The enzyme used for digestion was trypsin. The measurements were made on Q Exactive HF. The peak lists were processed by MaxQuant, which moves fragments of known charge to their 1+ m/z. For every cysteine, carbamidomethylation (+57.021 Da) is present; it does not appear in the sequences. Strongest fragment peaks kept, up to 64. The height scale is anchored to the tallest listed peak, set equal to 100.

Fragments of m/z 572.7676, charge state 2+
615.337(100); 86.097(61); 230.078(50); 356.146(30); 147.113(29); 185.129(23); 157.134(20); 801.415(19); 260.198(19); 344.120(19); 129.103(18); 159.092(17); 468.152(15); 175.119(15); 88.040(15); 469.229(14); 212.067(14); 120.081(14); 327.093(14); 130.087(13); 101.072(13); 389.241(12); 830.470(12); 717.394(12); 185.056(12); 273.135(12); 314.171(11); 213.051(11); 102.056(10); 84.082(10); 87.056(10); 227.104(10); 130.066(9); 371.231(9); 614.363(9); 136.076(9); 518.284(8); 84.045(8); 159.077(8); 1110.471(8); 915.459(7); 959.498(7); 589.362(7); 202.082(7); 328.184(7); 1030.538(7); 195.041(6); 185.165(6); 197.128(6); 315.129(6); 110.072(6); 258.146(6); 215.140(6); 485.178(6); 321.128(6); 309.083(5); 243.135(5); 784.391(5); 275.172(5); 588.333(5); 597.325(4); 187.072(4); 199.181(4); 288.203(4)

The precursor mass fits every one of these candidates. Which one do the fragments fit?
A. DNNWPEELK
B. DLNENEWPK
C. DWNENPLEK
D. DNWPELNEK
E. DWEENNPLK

A fits best. b and y ions that find a matching peak: 9 for A, 1 for B, 2 for C, 3 for D and 2 for E.

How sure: 0.99
What each peak is: 84.045 = Imm-E-H2O | 84.082 = Imm-K-NH3 | 86.097 = Imm-L/I | 87.056 = Imm-N | 88.040 = a1 | 102.056 = Imm-E | 129.103 = y1-H2O | 130.087 = y1-NH3 | 147.113 = y1 | 159.092 = Imm-W | 202.082 = a2 | 212.067 = b2-H2O | 213.051 = b2-NH3 | 215.140 = int(EL-CO) | 227.104 = int(PE) | 230.078 = b2 | 243.135 = int(EL) | 260.198 = y2 | 327.093 = b3-NH3 | 344.120 = b3 | 356.146 = int(PEE) | 371.231 = y3-H2O | 389.241 = y3 | 469.229 = int(PEEL) | 518.284 = y4 | 597.325 = y5-H2O | 615.337 = y5 | 784.391 = y6-NH3 | 801.415 = y6 | 915.459 = y7